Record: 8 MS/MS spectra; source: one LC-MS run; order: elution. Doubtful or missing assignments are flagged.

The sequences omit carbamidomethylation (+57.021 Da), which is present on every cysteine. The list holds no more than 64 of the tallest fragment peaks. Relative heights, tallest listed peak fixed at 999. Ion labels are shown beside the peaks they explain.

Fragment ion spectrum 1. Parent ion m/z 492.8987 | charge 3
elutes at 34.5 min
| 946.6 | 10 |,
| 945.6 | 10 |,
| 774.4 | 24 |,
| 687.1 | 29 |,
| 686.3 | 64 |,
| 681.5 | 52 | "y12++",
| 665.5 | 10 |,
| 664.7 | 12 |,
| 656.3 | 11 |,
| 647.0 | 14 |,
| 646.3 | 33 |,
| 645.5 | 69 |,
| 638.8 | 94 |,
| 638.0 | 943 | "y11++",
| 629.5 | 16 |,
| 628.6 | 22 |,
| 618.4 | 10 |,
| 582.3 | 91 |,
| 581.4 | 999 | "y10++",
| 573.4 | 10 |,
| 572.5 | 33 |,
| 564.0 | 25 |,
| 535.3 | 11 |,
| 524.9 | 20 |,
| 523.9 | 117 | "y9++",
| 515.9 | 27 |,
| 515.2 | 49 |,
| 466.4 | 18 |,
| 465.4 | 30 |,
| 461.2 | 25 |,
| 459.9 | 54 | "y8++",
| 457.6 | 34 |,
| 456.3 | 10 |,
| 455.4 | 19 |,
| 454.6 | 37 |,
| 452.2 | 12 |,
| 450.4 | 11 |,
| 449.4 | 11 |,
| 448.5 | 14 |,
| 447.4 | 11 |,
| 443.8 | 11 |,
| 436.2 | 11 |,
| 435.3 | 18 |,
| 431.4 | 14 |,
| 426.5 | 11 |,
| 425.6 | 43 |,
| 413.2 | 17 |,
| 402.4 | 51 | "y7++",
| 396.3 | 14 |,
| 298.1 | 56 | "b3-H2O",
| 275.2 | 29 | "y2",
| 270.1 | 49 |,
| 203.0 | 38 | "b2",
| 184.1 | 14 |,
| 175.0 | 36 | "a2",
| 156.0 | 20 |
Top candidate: DSLDQN(deam)GQDLDKK, 0.95
Mods: deamidation on N6 | Backbone bonds with an ion: 7 of 12

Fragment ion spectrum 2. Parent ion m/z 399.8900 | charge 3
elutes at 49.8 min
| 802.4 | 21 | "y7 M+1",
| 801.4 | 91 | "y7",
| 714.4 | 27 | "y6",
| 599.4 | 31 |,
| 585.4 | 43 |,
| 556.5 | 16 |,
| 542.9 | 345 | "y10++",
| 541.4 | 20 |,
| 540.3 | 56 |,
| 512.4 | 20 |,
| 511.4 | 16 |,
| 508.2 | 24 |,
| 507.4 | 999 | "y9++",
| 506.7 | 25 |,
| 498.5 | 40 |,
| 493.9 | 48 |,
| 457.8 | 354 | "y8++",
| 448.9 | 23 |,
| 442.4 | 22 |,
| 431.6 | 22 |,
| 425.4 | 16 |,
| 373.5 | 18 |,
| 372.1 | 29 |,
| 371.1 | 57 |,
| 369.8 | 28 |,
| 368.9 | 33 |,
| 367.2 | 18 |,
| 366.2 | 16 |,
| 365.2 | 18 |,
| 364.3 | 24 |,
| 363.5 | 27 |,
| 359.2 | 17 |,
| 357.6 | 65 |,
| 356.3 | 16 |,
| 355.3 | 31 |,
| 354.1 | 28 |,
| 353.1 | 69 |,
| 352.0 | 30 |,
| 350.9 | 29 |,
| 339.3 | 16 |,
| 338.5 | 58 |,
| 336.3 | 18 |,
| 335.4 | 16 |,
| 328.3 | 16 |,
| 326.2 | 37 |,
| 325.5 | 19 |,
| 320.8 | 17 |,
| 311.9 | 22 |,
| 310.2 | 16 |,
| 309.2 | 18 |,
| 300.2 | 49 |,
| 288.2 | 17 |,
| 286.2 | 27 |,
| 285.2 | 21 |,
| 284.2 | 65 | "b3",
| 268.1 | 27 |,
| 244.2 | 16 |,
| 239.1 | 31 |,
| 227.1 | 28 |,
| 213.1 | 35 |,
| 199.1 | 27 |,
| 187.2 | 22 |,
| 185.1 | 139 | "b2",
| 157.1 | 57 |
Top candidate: IAVISN(deam)SSHLR, 0.99
Mods: deamidation on N6 | Backbone bonds with an ion: 5 of 10

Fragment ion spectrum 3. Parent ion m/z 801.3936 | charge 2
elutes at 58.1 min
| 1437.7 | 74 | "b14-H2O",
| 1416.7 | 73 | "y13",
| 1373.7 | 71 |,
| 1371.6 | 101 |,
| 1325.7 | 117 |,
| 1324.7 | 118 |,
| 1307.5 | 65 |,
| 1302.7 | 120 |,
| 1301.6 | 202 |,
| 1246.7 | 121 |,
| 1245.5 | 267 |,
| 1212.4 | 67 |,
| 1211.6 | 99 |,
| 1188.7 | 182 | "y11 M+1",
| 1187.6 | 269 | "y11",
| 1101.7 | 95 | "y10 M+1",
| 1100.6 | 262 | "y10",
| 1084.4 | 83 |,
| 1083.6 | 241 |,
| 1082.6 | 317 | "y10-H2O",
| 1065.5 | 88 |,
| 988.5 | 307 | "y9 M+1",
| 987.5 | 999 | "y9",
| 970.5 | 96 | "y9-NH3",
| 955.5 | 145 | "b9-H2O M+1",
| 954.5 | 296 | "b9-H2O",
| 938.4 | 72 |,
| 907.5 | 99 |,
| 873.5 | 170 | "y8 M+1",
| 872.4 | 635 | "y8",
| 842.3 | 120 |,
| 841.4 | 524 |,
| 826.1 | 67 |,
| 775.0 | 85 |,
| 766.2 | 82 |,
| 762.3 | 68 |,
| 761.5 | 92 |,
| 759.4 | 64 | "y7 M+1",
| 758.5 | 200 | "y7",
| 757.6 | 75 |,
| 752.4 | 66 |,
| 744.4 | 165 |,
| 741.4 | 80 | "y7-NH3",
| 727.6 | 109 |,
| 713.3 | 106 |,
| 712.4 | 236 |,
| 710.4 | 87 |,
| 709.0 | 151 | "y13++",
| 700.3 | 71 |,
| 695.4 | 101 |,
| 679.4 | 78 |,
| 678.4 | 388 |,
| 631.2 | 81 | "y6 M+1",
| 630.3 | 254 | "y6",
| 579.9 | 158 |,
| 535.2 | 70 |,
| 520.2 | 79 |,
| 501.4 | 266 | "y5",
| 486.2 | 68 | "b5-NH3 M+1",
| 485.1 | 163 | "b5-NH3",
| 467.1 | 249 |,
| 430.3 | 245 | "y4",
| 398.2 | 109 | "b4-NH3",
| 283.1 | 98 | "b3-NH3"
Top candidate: QGNN(deam)SLDNQEAGLLK, 0.65 or QGN(deam)NSLDNQEAGLLK, 0.30
Too few site-determining ions to place the modification firmly.

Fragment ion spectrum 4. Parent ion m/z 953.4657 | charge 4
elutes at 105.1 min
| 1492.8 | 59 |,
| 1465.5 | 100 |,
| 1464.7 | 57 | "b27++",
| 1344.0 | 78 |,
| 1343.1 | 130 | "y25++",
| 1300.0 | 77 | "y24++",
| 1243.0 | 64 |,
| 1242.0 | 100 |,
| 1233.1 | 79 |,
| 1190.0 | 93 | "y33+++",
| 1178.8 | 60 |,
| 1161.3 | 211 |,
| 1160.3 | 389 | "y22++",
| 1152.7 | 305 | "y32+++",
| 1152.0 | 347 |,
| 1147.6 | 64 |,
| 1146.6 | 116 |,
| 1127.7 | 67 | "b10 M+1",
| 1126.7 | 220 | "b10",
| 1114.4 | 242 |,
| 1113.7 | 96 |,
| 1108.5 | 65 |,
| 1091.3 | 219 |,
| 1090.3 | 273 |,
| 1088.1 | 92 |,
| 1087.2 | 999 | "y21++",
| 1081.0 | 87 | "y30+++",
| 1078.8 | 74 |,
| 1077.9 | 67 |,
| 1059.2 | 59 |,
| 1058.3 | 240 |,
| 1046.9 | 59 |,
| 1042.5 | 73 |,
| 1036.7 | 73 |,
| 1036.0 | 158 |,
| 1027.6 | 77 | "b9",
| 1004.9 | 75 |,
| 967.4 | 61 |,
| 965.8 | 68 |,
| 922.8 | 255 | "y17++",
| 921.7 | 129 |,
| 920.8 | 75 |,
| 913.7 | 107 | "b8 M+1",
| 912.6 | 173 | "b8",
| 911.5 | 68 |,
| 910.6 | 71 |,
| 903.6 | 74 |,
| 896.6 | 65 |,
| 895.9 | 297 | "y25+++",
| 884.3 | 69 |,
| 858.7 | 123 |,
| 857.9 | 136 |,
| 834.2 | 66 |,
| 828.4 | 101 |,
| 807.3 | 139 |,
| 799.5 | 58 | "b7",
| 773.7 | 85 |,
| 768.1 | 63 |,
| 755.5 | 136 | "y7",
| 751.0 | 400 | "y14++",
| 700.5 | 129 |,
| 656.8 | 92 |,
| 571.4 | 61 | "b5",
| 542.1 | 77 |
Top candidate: DQLDVDLLDVSDYFGGQSETITSN(deam)SQVKPVPASER, 0.70 or DQLDVDLLDVSDYFGGQSETITSNSQ(deam)VKPVPASER, 0.25
Too few site-determining ions to place the modification firmly.

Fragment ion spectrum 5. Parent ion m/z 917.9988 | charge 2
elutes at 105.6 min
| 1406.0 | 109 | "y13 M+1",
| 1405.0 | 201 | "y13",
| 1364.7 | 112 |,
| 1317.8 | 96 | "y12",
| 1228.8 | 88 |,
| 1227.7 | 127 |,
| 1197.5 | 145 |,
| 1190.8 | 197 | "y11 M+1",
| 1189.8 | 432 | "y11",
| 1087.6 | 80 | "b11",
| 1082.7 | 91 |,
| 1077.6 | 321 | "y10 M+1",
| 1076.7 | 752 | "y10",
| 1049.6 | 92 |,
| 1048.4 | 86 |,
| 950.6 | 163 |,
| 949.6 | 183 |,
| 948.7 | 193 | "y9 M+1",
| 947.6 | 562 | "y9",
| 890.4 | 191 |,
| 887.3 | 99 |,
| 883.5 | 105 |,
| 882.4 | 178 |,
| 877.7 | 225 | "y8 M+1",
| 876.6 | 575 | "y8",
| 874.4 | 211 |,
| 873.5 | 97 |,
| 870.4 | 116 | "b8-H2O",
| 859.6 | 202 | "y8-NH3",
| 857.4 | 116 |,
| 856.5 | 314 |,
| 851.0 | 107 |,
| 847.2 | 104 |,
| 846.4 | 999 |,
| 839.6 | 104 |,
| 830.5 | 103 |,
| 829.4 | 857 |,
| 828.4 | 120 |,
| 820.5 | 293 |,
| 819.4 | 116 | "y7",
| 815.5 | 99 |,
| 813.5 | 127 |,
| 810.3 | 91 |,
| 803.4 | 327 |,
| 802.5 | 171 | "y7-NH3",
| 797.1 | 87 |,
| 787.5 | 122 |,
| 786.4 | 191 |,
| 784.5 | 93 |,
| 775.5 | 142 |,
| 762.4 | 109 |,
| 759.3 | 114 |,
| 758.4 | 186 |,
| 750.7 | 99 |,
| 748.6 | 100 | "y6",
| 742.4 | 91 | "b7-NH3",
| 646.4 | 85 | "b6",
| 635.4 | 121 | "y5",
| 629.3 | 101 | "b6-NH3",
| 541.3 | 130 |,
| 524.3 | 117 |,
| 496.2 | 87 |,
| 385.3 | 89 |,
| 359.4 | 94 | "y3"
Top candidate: LDN(deam)SSQLEAGALYLLVK, 0.75 or LDNSSQLEAGALYLLVK isolated at M+1, 0.05 or another sequence or form, 0.20
Deamidation and a 13C precursor both add about 1 Da.

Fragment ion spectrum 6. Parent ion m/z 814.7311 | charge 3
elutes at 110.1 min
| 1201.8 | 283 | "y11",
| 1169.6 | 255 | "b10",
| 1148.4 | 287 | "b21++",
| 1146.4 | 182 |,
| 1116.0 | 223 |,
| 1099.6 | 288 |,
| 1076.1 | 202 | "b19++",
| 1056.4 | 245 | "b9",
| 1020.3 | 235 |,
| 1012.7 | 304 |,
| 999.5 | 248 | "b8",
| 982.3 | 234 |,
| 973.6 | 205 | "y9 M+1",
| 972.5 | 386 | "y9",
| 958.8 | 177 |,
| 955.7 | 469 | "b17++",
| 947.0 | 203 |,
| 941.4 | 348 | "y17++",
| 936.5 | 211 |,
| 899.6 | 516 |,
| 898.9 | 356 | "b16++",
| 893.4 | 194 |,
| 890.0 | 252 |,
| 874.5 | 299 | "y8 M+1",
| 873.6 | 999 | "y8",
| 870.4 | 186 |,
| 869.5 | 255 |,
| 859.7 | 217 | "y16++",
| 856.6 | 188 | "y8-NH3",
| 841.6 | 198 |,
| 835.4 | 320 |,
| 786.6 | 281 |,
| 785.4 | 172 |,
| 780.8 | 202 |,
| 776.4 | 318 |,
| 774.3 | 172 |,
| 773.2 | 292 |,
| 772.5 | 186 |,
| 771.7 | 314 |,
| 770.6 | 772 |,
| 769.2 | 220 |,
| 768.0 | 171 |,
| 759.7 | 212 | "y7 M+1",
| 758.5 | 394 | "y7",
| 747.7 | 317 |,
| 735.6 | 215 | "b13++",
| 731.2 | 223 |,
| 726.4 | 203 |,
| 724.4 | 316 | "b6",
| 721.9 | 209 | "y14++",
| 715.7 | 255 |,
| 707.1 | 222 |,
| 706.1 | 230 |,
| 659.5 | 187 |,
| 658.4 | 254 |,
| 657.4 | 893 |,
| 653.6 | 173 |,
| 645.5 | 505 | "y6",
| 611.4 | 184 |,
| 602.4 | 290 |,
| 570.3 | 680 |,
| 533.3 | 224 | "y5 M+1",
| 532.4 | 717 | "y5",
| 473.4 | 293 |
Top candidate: DESDNYQFGLANDVDLIIQGSK isolated at M+1, 0.80 or DESDNYQFGLAN(deam)DVDLIIQGSK, 0.10
Deamidation and a 13C precursor both add about 1 Da.

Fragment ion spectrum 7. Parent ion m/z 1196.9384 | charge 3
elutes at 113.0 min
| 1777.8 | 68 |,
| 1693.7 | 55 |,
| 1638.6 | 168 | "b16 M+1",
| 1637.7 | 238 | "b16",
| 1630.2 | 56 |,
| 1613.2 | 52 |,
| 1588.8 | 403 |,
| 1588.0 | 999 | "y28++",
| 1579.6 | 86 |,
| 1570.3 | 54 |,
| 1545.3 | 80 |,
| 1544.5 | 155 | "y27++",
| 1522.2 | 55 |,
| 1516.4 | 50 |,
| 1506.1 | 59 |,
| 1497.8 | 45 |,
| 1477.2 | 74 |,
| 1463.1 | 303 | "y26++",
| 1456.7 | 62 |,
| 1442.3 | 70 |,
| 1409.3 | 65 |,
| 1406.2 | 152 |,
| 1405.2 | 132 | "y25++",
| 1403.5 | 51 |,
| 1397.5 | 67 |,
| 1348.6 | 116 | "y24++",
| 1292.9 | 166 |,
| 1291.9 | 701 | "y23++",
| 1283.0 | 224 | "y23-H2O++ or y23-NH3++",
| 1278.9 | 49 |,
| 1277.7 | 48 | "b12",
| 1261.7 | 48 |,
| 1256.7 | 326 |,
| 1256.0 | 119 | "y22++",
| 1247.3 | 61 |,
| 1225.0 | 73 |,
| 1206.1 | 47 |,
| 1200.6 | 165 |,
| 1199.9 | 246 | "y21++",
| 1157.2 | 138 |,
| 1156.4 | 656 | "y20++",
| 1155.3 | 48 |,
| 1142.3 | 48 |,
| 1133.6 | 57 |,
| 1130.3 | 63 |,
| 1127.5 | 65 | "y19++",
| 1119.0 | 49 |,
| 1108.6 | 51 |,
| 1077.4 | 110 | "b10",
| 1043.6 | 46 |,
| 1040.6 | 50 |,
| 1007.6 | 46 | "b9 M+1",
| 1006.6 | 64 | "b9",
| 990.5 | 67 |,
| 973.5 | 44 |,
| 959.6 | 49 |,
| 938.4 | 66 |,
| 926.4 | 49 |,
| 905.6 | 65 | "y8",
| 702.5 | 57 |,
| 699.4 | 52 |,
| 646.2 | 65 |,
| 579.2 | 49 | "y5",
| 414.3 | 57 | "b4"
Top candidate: NSLVSYDNLAISGTTTENWLYLLNPTKYPN(deam)GK isolated at M+1, 0.55 or NSLVSYDNLAISGTTTENWLYLLN(deam)PTKYPN(deam)GK, 0.20 or NSLVSYDN(deam)LAISGTTTENWLYLLNPTKYPN(deam)GK, 0.05 or another sequence or form, 0.20

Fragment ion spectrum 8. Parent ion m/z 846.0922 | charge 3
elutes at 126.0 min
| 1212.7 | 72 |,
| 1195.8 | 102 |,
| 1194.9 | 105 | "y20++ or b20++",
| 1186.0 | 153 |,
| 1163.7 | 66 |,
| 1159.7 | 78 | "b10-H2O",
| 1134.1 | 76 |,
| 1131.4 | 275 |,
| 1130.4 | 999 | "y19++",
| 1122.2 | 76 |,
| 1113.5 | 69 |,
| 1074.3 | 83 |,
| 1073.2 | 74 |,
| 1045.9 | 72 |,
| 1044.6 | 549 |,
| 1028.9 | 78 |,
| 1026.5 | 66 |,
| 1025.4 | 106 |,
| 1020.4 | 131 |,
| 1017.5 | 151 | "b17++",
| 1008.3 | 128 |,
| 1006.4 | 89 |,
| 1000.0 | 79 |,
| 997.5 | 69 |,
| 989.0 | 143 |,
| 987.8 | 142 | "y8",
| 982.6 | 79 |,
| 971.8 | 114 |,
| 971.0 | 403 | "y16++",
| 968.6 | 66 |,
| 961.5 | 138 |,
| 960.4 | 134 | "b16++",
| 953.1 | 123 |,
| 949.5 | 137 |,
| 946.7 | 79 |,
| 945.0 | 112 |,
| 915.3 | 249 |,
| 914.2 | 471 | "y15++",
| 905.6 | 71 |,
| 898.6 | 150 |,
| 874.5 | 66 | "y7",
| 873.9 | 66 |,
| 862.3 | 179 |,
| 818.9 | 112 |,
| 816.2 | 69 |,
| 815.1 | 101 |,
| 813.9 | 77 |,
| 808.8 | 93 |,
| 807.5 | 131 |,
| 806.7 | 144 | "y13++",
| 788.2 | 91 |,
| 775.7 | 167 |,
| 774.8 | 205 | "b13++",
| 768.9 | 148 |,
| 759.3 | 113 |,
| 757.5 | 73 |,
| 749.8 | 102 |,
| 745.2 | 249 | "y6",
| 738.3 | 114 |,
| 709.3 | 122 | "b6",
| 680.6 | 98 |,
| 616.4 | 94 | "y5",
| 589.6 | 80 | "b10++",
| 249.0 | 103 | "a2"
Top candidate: FEGDFLSQRPIEEIEEILENK isolated at M+1, 0.55 or FEGDFLSQ(deam)RPIEEIEEILENK, 0.40
Deamidation and a 13C precursor both add about 1 Da.

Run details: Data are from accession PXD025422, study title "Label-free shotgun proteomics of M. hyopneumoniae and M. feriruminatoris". The study covers Mesomycoplasma hyopneumoniae 232 and Mycoplasma feriruminatoris. Sample details: strain: 232; material: cells; medium: Hayflick medium without glucose with 0.5% sodium pyruvate; time: 48 h growth. Proteolysis: trypsin. Fragmentation by CID; spectra measured on LTQ Orbitrap Velos. Fragment masses are of low resolution, good to about 0.5 m/z.